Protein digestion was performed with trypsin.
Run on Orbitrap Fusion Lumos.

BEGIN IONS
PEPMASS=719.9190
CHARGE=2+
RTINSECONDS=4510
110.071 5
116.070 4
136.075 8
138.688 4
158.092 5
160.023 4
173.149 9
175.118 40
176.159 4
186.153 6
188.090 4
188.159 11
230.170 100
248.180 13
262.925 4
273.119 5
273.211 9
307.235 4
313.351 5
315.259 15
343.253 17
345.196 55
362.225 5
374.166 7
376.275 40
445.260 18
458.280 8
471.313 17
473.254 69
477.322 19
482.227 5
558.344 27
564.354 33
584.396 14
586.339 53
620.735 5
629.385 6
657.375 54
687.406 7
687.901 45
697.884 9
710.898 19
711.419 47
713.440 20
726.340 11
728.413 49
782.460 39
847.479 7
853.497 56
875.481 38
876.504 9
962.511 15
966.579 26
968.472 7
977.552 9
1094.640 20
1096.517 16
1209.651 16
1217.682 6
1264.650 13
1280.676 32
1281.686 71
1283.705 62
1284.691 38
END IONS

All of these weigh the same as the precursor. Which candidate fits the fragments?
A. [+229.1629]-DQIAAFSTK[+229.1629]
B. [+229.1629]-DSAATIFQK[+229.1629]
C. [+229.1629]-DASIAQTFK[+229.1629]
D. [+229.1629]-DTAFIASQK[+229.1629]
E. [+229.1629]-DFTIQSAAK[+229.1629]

Result: A, [+229.1629]-DQIAAFSTK[+229.1629]. b and y ions matched: 15 for A, 3 for B, 3 for C, 3 for D and 3 for E.

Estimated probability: 99%
Assigned peaks: cleaved tag at 230.170; b1 at 345.196; y1 at 376.275; a2 at 445.260; b2 at 473.254; y2 at 477.322; a3 at 558.344; y3 at 564.354; b3 at 586.339; a4 at 629.385; b4 at 657.375; y4 at 711.419; b5 at 728.413; y5 at 782.460; y6 at 853.497; b6 at 875.481; b7 at 962.511; y7 at 966.579; y8 at 1094.640